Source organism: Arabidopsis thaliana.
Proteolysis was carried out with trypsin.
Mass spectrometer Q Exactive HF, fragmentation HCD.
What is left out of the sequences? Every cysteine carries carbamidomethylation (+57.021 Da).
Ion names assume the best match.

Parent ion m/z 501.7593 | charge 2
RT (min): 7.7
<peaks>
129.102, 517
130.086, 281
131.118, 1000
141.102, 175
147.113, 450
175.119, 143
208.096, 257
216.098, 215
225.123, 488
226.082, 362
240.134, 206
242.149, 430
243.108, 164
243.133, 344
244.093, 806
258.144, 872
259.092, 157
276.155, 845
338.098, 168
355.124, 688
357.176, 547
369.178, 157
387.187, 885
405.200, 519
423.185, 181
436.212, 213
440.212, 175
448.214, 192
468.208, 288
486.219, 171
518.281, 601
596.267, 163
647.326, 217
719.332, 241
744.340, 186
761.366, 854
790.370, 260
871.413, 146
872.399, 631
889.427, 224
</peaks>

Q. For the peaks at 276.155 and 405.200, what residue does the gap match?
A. The spacing comes out at 129.045. That corresponds to glutamate (E), residue mass 129.043.

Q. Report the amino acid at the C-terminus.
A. Lysine [K].

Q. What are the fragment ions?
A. y1-H2O = 129.102, y1-NH3 = 130.086, y1 = 147.113, internal NE-CO = 216.098, b2-NH3 = 225.123, internal NE-H2O = 226.082, b2 = 242.149, internal QN = 243.108, internal EL = 243.133, internal NE = 244.093, y2-H2O = 258.144, internal EE = 259.092, y2 = 276.155, internal NEL = 357.176, y3-H2O = 387.187, y3 = 405.200, y7-H2O++ = 436.212, b4-NH3 = 468.208, internal NELE = 486.219, y4 = 518.281, y5 = 647.326, y6-NH3 = 744.340, y6 = 761.366, y7-H2O = 871.413, y7-NH3 = 872.399, y7 = 889.427

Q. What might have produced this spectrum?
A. IQNELEEK, confident

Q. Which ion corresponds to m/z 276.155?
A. The ion y2 gives the peak at m/z 276.155; it corresponds to the last 2 residues (EK), charge 1+.

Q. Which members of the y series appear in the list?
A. y1, y2, y3, y4, y5, y6 and y7.

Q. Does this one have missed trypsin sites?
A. Zero missed sites.

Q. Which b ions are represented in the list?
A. b2.